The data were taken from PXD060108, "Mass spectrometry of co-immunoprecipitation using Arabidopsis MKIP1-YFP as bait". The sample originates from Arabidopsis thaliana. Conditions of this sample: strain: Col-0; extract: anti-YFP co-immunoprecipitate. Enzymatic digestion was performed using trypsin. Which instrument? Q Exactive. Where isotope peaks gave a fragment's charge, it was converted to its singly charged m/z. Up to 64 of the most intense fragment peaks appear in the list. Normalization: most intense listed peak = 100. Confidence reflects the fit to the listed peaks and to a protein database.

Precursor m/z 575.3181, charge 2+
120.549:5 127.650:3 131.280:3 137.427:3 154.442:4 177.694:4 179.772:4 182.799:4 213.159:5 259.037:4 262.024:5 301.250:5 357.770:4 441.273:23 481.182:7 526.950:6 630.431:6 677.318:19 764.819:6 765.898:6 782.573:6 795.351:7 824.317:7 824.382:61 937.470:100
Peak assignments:
213.159 b2
677.318 y6
824.382 y7
937.470 y8
Candidate: VILFSQTGER [highly likely]
Formula: C51H84N14O16 | Measured neutral mass: 1148.622 Da